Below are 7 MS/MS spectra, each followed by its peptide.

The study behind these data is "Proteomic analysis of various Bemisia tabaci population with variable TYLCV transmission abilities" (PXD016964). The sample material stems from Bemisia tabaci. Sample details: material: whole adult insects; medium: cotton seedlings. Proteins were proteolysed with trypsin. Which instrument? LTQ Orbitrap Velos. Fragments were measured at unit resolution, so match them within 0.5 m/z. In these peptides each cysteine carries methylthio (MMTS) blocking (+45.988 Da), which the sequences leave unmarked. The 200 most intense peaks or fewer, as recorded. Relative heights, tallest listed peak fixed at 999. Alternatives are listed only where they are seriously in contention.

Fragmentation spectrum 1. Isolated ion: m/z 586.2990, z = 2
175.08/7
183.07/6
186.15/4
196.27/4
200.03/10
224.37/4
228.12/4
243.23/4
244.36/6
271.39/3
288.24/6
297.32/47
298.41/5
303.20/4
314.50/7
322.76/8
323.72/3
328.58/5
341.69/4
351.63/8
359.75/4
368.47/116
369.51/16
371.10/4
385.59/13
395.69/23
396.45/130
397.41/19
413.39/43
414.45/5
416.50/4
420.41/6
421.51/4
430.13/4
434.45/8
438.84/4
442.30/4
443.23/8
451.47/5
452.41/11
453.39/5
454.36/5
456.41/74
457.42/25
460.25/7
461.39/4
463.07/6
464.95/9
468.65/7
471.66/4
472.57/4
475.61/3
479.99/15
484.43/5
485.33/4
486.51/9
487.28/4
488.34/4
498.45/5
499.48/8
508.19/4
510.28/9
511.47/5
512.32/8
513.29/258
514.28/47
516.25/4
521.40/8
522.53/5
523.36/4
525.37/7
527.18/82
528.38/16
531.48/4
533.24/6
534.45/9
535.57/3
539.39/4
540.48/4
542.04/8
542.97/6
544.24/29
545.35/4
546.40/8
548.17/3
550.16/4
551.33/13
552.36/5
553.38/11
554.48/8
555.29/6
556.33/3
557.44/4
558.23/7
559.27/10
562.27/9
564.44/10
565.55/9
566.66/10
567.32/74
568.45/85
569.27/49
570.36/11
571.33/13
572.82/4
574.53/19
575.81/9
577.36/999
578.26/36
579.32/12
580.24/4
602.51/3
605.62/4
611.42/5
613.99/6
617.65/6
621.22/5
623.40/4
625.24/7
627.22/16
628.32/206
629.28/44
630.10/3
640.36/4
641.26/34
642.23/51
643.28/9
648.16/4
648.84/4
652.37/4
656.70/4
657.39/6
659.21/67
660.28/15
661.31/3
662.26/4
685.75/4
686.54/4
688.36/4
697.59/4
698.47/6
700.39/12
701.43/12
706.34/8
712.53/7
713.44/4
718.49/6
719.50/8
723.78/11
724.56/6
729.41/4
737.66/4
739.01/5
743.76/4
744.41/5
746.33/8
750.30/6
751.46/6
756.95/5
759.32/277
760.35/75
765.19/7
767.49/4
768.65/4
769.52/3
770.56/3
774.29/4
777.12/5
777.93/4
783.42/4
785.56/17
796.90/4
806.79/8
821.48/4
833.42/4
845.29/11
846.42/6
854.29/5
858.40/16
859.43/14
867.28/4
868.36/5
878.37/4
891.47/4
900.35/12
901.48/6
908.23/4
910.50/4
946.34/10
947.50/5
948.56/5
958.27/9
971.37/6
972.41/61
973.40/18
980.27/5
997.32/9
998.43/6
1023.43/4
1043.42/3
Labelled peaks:
- 513.29: y4
- 628.32: y5 +D
- 759.32: y6 +M
- 972.41: y8 +NV
- 413.39: b4
- 544.24: b5 +M
- 659.21: b6 +D
- 527.18: b5-17
- 641.26: b6-18
- 642.23: b6-17
- 577.36: precursor-18^2+
- 414.45: b4 M+1
- 514.28: y4 M+1
- 545.35: b5 M+1
- 629.28: y5 M+1
- 643.28: b6-17 M+1
- 660.28: b6 M+1
- 760.35: y6 M+1
- 973.40: y8 M+1
Peptide call: QANVMDPQLR, probability 99%
Bonds covered: 4 of 9 | Order not fixed by the main ion series: Q1-A2, N3-V4, P7-R10

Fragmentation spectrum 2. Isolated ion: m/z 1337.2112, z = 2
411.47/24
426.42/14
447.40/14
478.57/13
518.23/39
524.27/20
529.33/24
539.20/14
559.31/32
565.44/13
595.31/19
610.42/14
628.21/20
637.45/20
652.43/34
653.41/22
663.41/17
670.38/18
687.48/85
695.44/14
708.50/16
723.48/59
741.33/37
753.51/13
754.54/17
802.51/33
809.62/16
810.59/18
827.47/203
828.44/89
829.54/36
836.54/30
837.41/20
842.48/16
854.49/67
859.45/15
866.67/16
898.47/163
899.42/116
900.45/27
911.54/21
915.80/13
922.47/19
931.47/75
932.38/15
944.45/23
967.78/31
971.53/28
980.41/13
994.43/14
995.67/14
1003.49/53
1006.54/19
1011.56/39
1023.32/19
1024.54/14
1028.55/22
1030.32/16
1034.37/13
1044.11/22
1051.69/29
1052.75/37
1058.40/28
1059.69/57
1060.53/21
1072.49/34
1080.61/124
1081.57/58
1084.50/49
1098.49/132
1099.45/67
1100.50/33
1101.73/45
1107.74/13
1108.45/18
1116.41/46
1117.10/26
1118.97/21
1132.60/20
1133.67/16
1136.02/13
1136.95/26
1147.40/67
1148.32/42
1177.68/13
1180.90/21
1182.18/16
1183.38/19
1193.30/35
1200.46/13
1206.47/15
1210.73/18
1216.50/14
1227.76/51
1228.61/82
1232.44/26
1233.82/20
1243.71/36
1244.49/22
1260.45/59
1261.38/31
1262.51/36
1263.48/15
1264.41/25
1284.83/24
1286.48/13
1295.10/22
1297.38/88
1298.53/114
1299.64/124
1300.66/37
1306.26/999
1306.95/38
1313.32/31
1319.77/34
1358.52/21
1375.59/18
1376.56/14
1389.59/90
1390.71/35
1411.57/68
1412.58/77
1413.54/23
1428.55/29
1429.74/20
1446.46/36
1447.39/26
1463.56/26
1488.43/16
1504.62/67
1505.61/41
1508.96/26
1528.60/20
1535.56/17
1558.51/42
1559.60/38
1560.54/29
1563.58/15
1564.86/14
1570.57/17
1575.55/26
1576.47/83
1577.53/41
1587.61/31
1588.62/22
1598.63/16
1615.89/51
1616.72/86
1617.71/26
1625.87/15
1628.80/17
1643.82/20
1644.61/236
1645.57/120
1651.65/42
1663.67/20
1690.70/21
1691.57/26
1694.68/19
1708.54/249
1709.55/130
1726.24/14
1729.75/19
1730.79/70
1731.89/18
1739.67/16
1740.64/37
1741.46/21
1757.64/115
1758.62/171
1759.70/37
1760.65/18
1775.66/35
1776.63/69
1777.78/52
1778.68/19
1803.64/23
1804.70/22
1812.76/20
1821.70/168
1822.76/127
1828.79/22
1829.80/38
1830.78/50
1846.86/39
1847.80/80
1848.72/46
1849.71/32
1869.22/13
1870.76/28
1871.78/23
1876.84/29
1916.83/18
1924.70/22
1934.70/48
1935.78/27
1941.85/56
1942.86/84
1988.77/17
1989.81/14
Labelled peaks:
- 518.23: y5
- 827.47: y8 +PLV
- 898.47: y9 +A
- 1011.56: y10 +I
- 1227.76: y12 +ES
- 1298.53: y13 +A
- 1615.89: y16 +GFL
- 1876.84: y18 +FN
- 944.45: b9
- 1058.40: b10 +N
- 1262.51: b12 +GF
- 1575.55: b15 +LAE
- 1775.66: b17 +SI
- 1846.86: b18 +A
- 1358.52: b13-17
- 1428.55: b14-18
- 1644.61: b16-18
- 1757.64: b17-18
- 1758.62: b17-17
- 1828.79: b18-18
- 1829.80: b18-17
- 1080.61: y21^2+ or y11-18
- 1098.49: y11 or b11-17
- 828.44: y8 M+1
- 899.42: y9 M+1
- 1263.48: b12 M+1
- 1429.74: b14-18 M+1
- 1645.57: b16-18 M+1
- 1759.70: b17-17 M+1
- 1830.78: b18-17 M+1
Peptide call: VLTAEGPEFNGFLAESIAPLVAATQK, probability 99%
Bonds covered: 11 of 25 | Order not fixed by the main ion series: V1-E8, G11-F12, P19-V21, A22-K26

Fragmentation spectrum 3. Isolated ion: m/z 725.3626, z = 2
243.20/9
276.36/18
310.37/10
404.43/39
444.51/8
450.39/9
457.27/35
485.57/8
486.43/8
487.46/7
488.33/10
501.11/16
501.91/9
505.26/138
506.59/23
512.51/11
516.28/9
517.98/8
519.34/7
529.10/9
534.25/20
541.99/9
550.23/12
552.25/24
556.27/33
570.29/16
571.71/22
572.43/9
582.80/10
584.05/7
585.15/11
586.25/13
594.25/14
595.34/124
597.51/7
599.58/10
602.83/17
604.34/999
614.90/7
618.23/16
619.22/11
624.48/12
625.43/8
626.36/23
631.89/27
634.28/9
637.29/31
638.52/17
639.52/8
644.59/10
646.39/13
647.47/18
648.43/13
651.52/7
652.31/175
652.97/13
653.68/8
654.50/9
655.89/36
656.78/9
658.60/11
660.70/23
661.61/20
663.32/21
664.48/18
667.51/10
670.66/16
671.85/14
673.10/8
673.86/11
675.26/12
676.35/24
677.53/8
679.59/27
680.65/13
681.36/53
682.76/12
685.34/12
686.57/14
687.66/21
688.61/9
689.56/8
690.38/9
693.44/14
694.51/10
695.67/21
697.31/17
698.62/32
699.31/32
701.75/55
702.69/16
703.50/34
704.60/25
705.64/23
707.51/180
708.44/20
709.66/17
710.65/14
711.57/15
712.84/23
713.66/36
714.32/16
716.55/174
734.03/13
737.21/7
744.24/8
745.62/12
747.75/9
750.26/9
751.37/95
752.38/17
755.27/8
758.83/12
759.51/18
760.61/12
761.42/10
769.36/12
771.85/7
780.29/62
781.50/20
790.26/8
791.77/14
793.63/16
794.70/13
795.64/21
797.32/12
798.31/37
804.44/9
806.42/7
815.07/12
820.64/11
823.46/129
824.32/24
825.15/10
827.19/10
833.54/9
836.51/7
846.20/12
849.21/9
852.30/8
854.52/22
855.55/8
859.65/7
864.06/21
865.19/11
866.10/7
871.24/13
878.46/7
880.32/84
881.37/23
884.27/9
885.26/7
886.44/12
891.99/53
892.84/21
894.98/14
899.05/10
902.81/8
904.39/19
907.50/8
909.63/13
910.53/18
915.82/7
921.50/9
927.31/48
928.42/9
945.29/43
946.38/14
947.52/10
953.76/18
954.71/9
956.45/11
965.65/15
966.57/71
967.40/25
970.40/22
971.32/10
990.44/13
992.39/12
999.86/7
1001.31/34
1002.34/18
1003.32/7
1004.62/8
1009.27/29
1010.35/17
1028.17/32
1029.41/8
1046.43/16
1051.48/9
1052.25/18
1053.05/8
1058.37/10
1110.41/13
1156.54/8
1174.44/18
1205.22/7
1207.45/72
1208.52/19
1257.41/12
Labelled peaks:
- 505.26: y4
- 652.31: y5 +F
- 751.37: y6 +V
- 880.32: y7 +E
- 1207.45: y10 +PTE
- 604.34: y10^2+
- 699.31: b6
- 798.31: b7 +V
- 945.29: b8 +F
- 595.34: y10-18^2+
- 552.25: b5-18
- 681.36: b6-18
- 780.29: b7-18
- 927.31: b8-18
- 716.55: precursor-18^2+
- 752.38: y6 M+1
- 881.37: y7 M+1
- 928.42: b8-18 M+1
- 946.38: b8 M+1
- 1208.52: y10 M+1
Peptide call: ELPTEEVFTQTR, probability 99%
Bonds covered: 5 of 11 | Order not fixed by the main ion series: E1-L2, P3-E5, T9-R12

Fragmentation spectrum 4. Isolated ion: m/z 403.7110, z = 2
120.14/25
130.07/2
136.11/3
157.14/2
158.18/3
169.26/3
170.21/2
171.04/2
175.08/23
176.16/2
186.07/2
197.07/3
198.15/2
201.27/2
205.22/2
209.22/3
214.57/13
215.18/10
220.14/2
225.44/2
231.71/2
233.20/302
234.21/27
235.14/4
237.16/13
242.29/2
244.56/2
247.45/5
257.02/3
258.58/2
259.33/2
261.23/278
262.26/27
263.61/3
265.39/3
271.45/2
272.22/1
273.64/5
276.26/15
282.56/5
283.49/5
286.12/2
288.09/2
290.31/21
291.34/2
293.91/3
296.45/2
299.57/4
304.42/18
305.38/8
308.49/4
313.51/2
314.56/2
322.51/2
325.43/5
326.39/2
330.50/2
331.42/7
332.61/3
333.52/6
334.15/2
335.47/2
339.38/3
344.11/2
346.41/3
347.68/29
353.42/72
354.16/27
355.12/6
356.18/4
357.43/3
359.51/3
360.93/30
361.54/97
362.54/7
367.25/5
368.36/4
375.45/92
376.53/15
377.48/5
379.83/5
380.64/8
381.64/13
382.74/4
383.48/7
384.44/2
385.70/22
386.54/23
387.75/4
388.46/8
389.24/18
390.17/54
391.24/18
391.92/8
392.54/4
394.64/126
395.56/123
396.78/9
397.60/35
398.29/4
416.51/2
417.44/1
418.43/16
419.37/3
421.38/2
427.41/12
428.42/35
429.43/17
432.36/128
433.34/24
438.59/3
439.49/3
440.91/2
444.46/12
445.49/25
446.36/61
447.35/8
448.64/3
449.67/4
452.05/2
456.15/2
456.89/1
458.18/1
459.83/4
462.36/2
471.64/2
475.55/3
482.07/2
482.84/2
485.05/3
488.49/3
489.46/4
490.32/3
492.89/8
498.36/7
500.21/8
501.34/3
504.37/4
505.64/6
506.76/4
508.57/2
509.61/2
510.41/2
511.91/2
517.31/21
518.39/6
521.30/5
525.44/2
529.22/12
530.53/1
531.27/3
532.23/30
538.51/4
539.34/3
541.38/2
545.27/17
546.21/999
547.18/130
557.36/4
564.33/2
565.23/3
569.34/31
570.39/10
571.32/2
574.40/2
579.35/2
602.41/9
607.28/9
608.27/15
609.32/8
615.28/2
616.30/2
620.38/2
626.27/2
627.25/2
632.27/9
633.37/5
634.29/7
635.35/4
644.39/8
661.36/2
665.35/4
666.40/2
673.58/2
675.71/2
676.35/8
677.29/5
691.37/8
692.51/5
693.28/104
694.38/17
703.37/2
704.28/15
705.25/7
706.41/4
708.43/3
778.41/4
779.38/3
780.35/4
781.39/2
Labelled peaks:
- 175.08: y1 +R
- 290.31: y2 +D
- 361.54: y3 +A
- 432.36: y4 +A
- 546.21: y5 +N
- 693.28: y6 +F
- 261.23: b2 +IF
- 375.45: b3 +N
- 446.36: b4 +A
- 517.31: b5 +A
- 428.42: b4-18
- 233.20: a2
- 394.64: precursor-18^2+
- 120.14: imm. F
- 362.54: y3 M+1
- 376.53: b3 M+1
- 433.34: y4 M+1
- 447.35: b4 M+1
- 518.39: b5 M+1
- 547.18: y5 M+1
- 694.38: y6 M+1
Peptide call: IFNAADR, probability 99%
Bonds covered: 6 of 6 | Order not fixed by the main ion series: none

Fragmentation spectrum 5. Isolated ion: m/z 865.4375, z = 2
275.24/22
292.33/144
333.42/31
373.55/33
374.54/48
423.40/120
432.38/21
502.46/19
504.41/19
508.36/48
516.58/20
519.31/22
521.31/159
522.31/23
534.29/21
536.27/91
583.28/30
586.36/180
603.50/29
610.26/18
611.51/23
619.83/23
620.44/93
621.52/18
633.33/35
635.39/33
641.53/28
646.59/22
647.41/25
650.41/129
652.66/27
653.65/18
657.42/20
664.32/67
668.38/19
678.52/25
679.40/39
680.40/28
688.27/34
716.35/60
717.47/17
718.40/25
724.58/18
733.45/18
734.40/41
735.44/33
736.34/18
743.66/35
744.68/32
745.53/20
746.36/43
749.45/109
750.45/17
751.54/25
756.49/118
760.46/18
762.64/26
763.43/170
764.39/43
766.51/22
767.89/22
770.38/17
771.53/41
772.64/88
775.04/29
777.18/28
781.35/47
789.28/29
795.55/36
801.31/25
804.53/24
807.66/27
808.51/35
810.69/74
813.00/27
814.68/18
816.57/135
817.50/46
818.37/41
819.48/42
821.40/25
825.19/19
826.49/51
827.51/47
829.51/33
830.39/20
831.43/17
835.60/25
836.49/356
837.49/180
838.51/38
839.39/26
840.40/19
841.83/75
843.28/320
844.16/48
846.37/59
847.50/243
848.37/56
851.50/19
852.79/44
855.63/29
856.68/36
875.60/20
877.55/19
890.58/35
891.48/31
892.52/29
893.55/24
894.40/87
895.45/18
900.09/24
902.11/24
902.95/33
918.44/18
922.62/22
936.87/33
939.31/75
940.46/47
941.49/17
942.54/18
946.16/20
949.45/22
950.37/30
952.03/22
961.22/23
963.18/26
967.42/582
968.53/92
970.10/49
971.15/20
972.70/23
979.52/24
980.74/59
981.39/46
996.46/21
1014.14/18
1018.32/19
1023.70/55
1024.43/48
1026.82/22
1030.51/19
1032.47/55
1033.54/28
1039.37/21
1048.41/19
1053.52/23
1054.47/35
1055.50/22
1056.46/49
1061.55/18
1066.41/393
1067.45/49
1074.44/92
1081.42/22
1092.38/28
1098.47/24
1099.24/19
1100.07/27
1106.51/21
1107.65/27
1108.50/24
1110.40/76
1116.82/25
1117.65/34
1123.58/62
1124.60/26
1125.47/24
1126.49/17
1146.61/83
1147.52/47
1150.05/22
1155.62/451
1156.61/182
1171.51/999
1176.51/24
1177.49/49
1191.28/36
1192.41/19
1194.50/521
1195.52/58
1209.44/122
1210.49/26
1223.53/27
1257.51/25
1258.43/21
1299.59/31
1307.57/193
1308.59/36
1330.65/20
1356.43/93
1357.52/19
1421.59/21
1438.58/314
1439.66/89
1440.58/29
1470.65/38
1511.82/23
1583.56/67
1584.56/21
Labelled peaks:
- 521.31: y4
- 620.44: y5 +V
- 749.45: y6 +E
- 836.49: y7 +S
- 967.42: y8 +M
- 1066.41: y9 +V
- 1194.50: y10 +Q
- 1307.57: y11 +I
- 1438.58: y12 +M
- 292.33: b2 +YQ
- 423.40: b3 +M
- 536.27: b4 +I
- 664.32: b5 +Q
- 763.43: b6 +V
- 894.40: b7 +M
- 981.39: b8 +S
- 1110.40: b9 +E
- 1209.44: b10 +V
- 1356.43: b11 +F
- 1470.65: b12 +N
- 949.45: y8-18
- 746.36: b6-17
- 522.31: y4 M+1
- 621.52: y5 M+1
- 750.45: y6 M+1
- 764.39: b6 M+1
- 837.49: y7 M+1
- 895.45: b7 M+1
- 968.53: y8 M+1
- 1067.45: y9 M+1
- 1195.52: y10 M+1
- 1210.49: b10 M+1
- 1308.59: y11 M+1
- 1357.52: b11 M+1
- 1439.66: y12 M+1
Peptide call: YQMIQVMSEVFNLK, probability 99%
Bonds covered: 11 of 13 | Order not fixed by the main ion series: Y1-Q2, L13-K14

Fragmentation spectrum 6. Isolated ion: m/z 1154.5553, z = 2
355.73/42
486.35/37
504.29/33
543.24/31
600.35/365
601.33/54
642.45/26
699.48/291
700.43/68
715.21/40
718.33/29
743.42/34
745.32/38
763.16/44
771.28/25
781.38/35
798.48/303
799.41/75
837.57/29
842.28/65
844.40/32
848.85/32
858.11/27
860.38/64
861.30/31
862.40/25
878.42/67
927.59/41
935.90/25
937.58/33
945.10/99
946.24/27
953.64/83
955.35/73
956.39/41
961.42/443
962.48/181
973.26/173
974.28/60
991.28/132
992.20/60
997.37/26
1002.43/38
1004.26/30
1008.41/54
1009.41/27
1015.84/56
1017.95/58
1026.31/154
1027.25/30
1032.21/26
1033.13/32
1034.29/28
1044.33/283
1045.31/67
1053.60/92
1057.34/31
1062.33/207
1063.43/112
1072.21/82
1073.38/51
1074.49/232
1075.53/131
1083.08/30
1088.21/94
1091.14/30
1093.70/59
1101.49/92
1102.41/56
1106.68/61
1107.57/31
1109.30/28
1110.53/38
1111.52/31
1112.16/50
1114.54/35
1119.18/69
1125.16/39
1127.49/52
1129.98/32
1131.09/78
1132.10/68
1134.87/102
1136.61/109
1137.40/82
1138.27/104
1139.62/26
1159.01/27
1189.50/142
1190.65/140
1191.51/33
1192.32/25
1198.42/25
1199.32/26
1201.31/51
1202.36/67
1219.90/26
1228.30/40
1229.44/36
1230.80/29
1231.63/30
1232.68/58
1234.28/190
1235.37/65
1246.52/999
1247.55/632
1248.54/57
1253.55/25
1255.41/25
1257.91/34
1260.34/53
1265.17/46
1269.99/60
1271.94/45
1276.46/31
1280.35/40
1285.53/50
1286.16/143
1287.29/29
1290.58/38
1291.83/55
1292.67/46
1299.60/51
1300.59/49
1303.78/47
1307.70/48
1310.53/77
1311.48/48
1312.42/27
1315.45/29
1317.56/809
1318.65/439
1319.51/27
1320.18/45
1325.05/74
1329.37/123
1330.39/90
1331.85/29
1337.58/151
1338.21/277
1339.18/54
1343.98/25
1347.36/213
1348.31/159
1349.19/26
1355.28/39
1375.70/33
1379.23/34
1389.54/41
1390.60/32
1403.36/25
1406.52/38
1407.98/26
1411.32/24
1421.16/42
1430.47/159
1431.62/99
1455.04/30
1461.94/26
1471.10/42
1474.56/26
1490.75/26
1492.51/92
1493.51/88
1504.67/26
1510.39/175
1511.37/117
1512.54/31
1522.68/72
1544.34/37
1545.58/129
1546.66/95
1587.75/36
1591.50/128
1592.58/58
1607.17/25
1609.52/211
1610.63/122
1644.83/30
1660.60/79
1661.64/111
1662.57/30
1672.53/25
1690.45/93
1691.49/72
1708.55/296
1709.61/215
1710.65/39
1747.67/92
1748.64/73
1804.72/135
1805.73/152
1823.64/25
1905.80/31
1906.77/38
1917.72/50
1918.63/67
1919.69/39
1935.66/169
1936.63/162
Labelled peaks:
- 600.35: y5
- 699.48: y6 +V
- 798.48: y7 +V
- 961.42: y8 +Y
- 1074.49: y9 +I
- 1189.50: y10 +D
- 1246.52: y11 +G
- 1317.56: y12 +A
- 1430.47: y13 +L
- 1545.58: y14 +D
- 1747.67: y16 +SD
- 1804.72: y17 +G
- 1905.80: y18 +T
- 953.64: y18^2+
- 1053.60: y20^2+ +AE
- 763.16: b8
- 991.28: b10 +DL
- 1062.33: b11 +A
- 1119.18: b12 +G
- 1234.28: b13 +D
- 1347.36: b14 +I
- 1510.39: b15 +Y
- 1609.52: b16 +V
- 1708.55: b17 +V
- 1935.66: b19 +NL
- 1299.60: y12-18
- 973.26: b10-18
- 1329.37: b14-18
- 1492.51: b15-18
- 1591.50: b16-18
- 1917.72: b19-18
- 1044.33: b11-18 or y20-18^2+
- 601.33: y5 M+1
- 700.43: y6 M+1
- 799.41: y7 M+1
- 962.48: y8 M+1
- 974.28: b10-18 M+1
- 992.20: b10 M+1
- 1063.43: b11 M+1
- 1075.53: y9 M+1
- 1235.37: b13 M+1
- 1247.55: y11 M+1
- 1318.65: y12 M+1
- 1330.39: b14-18 M+1
- 1348.31: b14 M+1
- 1431.62: y13 M+1
- 1493.51: b15-18 M+1
- 1511.37: b15 M+1
- 1546.66: y14 M+1
- 1592.58: b16-18 M+1
- 1610.63: b16 M+1
- 1709.61: b17 M+1
- 1748.64: y16 M+1
- 1906.77: y18 M+1
- 1936.63: b19 M+1
Peptide call: SDAETGSDDLAGDIYVVNLEPK, probability 90%
Bonds covered: 15 of 21 | Order not fixed by the main ion series: S1-D2, A3-E4, S7-D8, N18-L19, E20-K22

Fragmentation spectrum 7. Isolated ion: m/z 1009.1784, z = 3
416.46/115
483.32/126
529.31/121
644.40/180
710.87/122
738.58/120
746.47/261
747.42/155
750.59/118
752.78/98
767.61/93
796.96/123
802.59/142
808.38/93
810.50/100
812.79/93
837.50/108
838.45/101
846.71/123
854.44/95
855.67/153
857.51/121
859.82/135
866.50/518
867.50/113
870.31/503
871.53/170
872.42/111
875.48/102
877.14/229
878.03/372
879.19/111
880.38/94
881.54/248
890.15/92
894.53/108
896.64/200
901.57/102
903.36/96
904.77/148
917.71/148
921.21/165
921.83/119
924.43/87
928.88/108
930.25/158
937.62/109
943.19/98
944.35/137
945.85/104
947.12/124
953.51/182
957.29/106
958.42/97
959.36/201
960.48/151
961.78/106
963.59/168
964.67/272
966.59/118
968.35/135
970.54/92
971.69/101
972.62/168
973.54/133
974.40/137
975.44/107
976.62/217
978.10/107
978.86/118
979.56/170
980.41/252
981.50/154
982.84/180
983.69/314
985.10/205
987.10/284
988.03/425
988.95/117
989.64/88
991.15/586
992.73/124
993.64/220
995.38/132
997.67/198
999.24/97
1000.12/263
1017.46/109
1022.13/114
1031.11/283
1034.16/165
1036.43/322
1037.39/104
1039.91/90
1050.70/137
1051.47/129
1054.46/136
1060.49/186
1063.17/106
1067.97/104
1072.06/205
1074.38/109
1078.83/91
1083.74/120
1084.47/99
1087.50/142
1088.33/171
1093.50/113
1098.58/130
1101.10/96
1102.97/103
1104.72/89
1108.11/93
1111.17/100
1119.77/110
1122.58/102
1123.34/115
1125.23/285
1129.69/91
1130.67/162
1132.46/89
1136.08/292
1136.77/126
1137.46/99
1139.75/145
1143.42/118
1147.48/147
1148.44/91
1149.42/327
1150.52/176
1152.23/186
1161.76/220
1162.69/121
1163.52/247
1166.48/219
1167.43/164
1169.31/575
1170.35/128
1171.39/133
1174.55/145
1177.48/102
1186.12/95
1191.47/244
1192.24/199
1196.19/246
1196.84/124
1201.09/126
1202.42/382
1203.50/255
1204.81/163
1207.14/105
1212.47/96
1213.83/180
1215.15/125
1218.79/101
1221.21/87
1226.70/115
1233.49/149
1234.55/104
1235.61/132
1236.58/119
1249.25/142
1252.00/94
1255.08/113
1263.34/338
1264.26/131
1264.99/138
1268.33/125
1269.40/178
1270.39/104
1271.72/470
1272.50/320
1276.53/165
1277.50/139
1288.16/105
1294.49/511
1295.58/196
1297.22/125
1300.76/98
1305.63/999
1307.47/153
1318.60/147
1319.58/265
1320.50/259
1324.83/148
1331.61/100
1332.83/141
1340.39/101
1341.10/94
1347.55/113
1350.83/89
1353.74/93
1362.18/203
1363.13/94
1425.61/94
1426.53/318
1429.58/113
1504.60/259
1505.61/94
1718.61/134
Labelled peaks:
- 529.31: y4
- 644.40: y5 +D
- 921.21: y7 +NY
- 1036.43: y8 +D
- 1149.42: y9 +L
- 1307.47: y11 +SA
- 866.50: y15^2+
- 988.03: y17^2+ +DQ
- 1271.72: y23^2+
- 980.41: b10
- 1166.48: b12 +AD
- 1294.49: b13 +Q
- 810.50: b16^2+ +PID
- 859.82: b17^2+ +V
- 1191.47: b23^2+
- 1305.63: b25^2+ +DI
- 1362.18: b26^2+ +L
- 1426.53: b27^2+ +Q
- 903.36: b18^2+ or y7-18
- 981.50: b10 M+1
- 1037.39: y8 M+1
- 1150.52: y9 M+1
- 1167.43: b12 M+1
- 1295.58: b13 M+1
Peptide call: ASNPIPASELADQPIDVSALDNYDILQR, probability 90%
Bonds covered: 15 of 27 | Order not fixed by the main ion series: A1-I5, P6-L10, P14-D16, S18-A19, N22-Y23